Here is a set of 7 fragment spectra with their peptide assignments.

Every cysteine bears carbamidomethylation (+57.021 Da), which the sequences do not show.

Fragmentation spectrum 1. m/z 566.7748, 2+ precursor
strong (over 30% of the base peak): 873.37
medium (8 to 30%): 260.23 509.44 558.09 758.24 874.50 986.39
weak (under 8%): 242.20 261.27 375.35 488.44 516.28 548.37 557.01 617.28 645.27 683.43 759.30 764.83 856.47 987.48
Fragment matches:
* 260.23 = y2 +IK
* 375.35 = y3 +D
* 488.44 = y4 +L
* 509.44 = y8(2+)
* 516.28 = b4
* 645.27 = b5 +E
* 758.24 = b6 +L
* 873.37 = b7 +D
* 986.39 = b8 +I
* 242.20 = y2-H2O
* 558.09 = prec-H2O(2+)
* 759.30 = b6 M+1
* 874.50 = b7 M+1
* 987.48 = b8 M+1
Match: DREDELDIK, almost certain
Molecular formula: C46H77N13O20

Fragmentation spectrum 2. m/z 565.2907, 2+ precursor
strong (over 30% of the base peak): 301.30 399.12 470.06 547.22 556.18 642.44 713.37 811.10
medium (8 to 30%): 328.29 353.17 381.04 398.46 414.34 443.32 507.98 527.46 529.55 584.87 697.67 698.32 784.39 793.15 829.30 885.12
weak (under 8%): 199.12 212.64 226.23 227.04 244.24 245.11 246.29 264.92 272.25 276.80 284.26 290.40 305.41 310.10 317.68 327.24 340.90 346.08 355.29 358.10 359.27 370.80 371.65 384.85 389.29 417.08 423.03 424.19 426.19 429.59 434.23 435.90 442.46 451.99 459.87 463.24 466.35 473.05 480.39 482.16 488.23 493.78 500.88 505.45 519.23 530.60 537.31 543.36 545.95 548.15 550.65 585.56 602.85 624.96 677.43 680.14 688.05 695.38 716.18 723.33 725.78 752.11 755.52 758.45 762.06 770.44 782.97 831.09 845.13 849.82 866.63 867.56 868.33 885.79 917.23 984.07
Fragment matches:
* 244.24 = y2 +PK
* 301.30 = y3 +G
* 414.34 = y4 +I
* 527.46 = y5 +L
* 642.44 = y6 +D
* 713.37 = y7 +A
* 784.39 = y8 +A
* 443.32 = y9(2+) +T
* 417.08 = b4
* 488.23 = b5 +A
* 716.18 = b7 +DL
* 829.30 = b8 +I
* 867.56 = y9-H2O
* 328.29 = b3-H2O
* 399.12 = b4-H2O
* 470.06 = b5-H2O
* 698.32 = b7-H2O
* 556.18 = prec-H2O(2+)
Match: EDTAADLIGPK, almost certain
Molecular formula: C48H80N12O19

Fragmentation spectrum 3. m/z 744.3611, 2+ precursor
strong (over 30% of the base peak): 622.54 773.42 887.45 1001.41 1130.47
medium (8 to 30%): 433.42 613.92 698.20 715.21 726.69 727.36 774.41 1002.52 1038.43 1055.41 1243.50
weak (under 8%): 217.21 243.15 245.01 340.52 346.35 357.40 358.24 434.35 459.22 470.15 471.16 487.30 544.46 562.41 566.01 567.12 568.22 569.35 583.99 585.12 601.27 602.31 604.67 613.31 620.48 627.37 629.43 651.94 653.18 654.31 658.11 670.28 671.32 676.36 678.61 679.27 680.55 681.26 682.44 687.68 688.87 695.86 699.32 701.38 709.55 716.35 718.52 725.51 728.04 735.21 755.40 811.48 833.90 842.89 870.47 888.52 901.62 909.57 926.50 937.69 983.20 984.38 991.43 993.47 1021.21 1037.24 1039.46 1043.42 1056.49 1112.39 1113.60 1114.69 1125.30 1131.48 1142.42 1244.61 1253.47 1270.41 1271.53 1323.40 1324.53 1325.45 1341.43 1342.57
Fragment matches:
* 346.35 = y3 +QAK
* 433.42 = y4 +S
* 562.41 = y5 +E
* 676.36 = y6 +N
* 773.42 = y7 +P
* 887.45 = y8 +N
* 1001.41 = y9 +N
* 1130.47 = y10 +E
* 1243.50 = y11 +L
* 622.54 = y11(2+)
* 245.01 = b2 +ML
* 358.24 = b3 +L
* 487.30 = b4 +E
* 601.27 = b5 +N
* 715.21 = b6 +N
* 926.50 = b8 +PN
* 1055.41 = b9 +E
* 1142.42 = b10 +S
* 1270.41 = b11 +Q
* 1341.43 = b12 +A
* 755.40 = y7-H2O
* 984.38 = y9-NH3
* 1112.39 = y10-H2O
* 698.20 = b6-NH3
* 1038.43 = b9-NH3
* 1253.47 = b11-NH3
* 1324.53 = b12-NH3
* 217.21 = a2
* 459.22 = a4
* 434.35 = y4 M+1
* 602.31 = b5 M+1
* 699.32 = b6-NH3 M+1
* 716.35 = b6 M+1
* 774.41 = y7 M+1
* 888.52 = y8 M+1
* 1002.52 = y9 M+1
* 1039.46 = b9-NH3 M+1
* 1056.49 = b9 M+1
* 1131.48 = y10 M+1
* 1244.61 = y11 M+1
* 1271.53 = b11 M+1
* 1325.45 = b12-NH3 M+1
* 1342.57 = b12 M+1
Match: MLLENNPNESQAK, almost certain
Molecular formula: C61H102N18O23S

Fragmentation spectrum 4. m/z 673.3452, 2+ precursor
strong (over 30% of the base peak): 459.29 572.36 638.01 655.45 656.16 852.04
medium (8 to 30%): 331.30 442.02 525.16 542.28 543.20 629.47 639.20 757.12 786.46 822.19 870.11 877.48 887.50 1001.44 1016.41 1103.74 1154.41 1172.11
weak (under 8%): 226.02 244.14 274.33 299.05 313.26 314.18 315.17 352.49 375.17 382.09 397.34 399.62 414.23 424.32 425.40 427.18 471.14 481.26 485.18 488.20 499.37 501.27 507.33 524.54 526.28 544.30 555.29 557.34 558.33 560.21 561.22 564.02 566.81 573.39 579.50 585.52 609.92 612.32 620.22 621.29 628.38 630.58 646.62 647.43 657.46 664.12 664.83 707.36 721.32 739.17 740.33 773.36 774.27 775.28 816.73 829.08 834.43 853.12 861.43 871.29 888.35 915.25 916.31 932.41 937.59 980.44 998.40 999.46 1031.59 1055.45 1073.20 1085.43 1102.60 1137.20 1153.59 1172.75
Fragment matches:
* 861.43 = y8
* 932.41 = y9 +A
* 1102.60 = y11 +AV
* 572.36 = b6
* 786.46 = b8 +TL
* 542.28 = y5-H2O
* 226.02 = b2-H2O
* 555.29 = b6-NH3
* 887.50 = a9
* 543.20 = y5-NH3 or y11-H2O(2+)
* 655.45 = b7-H2O or y6-H2O
* 573.39 = b6 M+1
Match: NEAVASTLELGNK, highly likely
Molecular formula: C56H96N16O22

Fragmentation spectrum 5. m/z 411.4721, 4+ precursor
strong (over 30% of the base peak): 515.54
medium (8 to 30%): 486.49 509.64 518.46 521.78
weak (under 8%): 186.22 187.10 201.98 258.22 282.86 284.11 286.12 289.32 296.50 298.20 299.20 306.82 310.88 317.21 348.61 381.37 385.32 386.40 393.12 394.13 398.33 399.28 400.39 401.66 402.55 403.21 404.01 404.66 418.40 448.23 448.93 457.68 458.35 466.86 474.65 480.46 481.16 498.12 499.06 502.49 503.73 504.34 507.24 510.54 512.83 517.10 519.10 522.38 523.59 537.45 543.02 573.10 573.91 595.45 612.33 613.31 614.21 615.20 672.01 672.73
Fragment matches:
* 385.32 = y3 +THK
* 612.33 = y5 +NL
* 521.78 = y9(2+)
* 486.49 = y13(3+)
* 515.54 = y14(3+) +S
* 187.10 = b2 +VS
* 466.86 = b9(2+)
* 509.64 = y14-H2O(3+) or y14-NH3(3+)
* 386.40 = y3 M+1
* 613.31 = y5 M+1
Match: VSNDGKFPSVNLTHK, almost certain
Molecular formula: C72H115N21O23

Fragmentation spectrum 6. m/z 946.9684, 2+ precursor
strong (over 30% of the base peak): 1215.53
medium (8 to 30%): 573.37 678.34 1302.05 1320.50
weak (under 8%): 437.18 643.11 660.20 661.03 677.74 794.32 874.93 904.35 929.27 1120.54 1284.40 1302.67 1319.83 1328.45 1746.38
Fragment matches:
* 573.37 = y5
* 904.35 = y8 +MSI
* 1215.53 = y11 +PVD
* 1328.45 = y12 +I
* 437.18 = b4
* 678.34 = b6 +QI
* 1120.54 = b10
* 1320.50 = b12 +SI
* 660.20 = b6-H2O
* 1302.67 = b12-H2O
Match: DSYAQIPVDMSIPSLEK, almost certain
Molecular formula: C83H133N19O29S

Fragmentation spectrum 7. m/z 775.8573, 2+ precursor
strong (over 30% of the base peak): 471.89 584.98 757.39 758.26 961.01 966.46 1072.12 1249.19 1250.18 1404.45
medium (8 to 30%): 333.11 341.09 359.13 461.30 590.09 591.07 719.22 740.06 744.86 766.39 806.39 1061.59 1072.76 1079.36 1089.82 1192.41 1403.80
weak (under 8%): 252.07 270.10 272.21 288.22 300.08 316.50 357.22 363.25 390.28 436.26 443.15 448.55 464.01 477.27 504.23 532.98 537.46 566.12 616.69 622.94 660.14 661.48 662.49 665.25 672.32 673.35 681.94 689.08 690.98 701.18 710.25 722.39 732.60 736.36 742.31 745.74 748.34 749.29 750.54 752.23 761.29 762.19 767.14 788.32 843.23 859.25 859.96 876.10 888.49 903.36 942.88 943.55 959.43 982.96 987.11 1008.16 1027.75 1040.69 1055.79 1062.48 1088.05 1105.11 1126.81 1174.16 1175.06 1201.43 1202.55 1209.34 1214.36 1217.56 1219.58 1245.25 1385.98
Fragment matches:
* 333.11 = y2 +WK
* 461.30 = y3 +Q
* 590.09 = y4 +E
* 806.39 = y6 +DT
* 966.46 = y7 +C
* 1079.36 = y8 +I
* 1192.41 = y9 +L
* 719.22 = y12(2+) +SSA
* 359.13 = b4
* 471.89 = b5 +L
* 584.98 = b6 +I
* 961.01 = b9 +CDT
* 1404.45 = b12 +EQW
* 443.15 = y3-H2O
* 270.10 = b3-H2O
* 341.09 = b4-H2O
* 1201.43 = b11-NH3
* 766.39 = prec-H2O(2+)
* 591.07 = y4 M+1
Match: [+42.0106]-ASSALICDTEQWK, almost certain
Molecular formula: C66H103N17O24S

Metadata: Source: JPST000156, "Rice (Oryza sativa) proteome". The analysed material came from Oryza sativa. Digested with trypsin. The peptides were measured on LTQ Orbitrap. MS2 resolution: low (0.5 m/z tolerance).